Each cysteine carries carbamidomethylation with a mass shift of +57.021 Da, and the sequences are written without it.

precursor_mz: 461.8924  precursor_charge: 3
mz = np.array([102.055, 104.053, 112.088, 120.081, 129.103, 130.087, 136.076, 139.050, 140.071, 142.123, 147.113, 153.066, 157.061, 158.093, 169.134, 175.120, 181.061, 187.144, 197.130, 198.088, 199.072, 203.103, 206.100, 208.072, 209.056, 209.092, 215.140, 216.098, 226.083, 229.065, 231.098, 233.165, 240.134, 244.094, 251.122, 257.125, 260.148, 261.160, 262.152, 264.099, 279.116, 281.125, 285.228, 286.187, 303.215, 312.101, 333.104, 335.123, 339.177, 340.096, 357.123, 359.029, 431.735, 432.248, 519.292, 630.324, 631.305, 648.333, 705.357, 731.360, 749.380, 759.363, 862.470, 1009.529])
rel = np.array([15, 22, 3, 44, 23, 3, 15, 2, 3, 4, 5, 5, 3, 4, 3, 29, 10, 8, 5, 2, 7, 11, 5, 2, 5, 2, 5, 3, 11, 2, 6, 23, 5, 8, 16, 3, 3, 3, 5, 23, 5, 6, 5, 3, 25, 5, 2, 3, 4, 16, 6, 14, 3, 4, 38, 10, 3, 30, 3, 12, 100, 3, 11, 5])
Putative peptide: ENMFITESEKR, high, 99%
Modifications: none | Error: +3.9 ppm | Explained intensity: 70% | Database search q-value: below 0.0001
Interpreted peaks: 749.38 -> y6; 120.08 -> Imm-F; 519.29 -> y4; 648.33 -> y5; 175.12 -> y1; 303.22 -> y2; 233.17 -> FI-CO internal; 104.05 -> Imm-M; 251.12 -> MF-CO internal; 102.06 -> a1; 731.36 -> y6-H2O; 226.08 -> b2-H2O; 203.10 -> TE-CO internal; 862.47 -> y7; 630.32 -> y5-H2O; 244.09 -> b2; 187.14 -> IT-CO internal; 231.10 -> TE internal; 357.12 -> b3-H2O; 279.12 -> MF internal; 1009.53 -> y8; 215.14 -> IT internal; 197.13 -> IT-H2O internal; 158.09 -> y1-NH3; 431.74 -> y7^2; 260.15 -> y4^2; 261.16 -> FI internal; 286.19 -> y2-NH3; 216.10 -> a2; 112.09 -> Imm-R-NH3; 631.31 -> y5-NH3

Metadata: Sample conditions: material: cell pellet. The protease here was trypsin. The instrument used was Q Exactive.